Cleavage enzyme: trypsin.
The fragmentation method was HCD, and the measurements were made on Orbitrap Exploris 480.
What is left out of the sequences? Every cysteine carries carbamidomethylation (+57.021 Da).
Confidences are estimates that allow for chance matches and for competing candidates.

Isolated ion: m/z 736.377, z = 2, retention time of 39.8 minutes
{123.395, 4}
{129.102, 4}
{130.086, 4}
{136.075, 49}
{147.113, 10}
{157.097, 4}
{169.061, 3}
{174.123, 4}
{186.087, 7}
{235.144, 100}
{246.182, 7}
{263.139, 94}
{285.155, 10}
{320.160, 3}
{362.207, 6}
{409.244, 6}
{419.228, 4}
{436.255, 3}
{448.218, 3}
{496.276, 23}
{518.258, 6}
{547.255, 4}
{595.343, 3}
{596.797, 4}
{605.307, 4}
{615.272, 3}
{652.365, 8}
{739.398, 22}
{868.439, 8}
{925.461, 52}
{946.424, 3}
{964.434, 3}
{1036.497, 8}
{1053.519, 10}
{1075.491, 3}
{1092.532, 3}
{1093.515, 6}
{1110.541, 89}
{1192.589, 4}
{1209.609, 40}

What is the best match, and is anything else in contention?
1. VYVGQGESGVSYVK [0.99]

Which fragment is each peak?
235.144 -> a2+; 263.139 -> b2+; 1110.541 -> y11+; 925.461 -> y9+; 136.075 -> imm. Y; 1209.609 -> y12+; 496.276 -> y4+; 739.398 -> y7+; 147.113 -> y1+; 285.155 -> internal-VGQ; 1053.519 -> y10+; 652.365 -> y6+; 868.439 -> y8+; 1036.497 -> y10-NH3+; 246.182 -> y2+; 186.087 -> internal-GQ; 518.258 -> y10-H2O++; 1093.515 -> y11-NH3+; 409.244 -> y3+; 362.207 -> b3+; 1192.589 -> y12-NH3+; 157.097 -> internal-VG; 130.086 -> y1-NH3+; 605.307 -> y12++; 129.102 -> y1-H2O+; 596.797 -> y12-NH3++; 419.228 -> b4+; 448.218 -> internal-YVGQ; 595.343 -> y5+; 320.160 -> internal-YVG; 1092.532 -> y11-H2O+

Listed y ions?
y1, y2, y3, y4, y5, y6, y7, y8, y9, y10, y11 and y12.

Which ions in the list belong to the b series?
b2, b3 and b4.

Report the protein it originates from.
Jacalin-type lectin domain-containing protein (HID58_043530, A0ABQ8BHS9, Brassica napus), residues 351 to 364 (shared; other genes: 3).

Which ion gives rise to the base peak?
Identity of m/z 235.144: a2+ - the first 2 residues (VY), charge 1+, minus CO.